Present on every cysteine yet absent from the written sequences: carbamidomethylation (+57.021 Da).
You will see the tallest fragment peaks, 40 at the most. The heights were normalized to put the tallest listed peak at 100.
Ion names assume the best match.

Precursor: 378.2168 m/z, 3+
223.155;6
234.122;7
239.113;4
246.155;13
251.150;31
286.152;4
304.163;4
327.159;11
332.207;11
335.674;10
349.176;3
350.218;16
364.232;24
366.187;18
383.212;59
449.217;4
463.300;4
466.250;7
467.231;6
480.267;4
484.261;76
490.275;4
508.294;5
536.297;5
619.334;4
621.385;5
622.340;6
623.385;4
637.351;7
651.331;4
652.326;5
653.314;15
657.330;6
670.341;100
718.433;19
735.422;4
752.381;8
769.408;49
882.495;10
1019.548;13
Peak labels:
y2 +AR 246.16
y3 +H 383.21
y4 +T 484.26
y5 +W 670.34
y5 2+ 335.67
y6 +V 769.41
y7 +L 882.50
y8 +H 1019.55
b2 +LH 251.15
b3 +L 364.23
b4 +V 463.30
y3-NH3 366.19
y4-H2O 466.25
y4-NH3 467.23
y4-NH3 2+ 234.12
y5-H2O 652.33
y5-NH3 653.31
y5-NH3 2+ 327.16
y6-NH3 752.38
a2 223.16
int. TH 239.11
int. VW 286.15
int. HLV 350.22
int. HLVW 536.30
Best hit: LHLVWTHAR
Chance of being right: 99%
Mods: none; Molecular formula: C53H81N17O11; Precursor mass error: -1.4 ppm; Intensity explained: 84%; Bonds covered: 7 of 8; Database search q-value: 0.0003; Measured neutral mass: 1131.629 Da; Peptide ends: one end was not made by the enzyme

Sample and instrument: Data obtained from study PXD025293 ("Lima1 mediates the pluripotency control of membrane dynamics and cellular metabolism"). Species sampled: Mus musculus. Conditions of this sample: treatment: proximity-dependent biotinylation of Lima1 interactors; extract: anti-biotin antibody enrichment of biotinylated peptides. Digestion protease: trypsin. The data come from timsTOF Pro. The peak lists were processed by MaxQuant, which moves fragments of known charge to their 1+ m/z.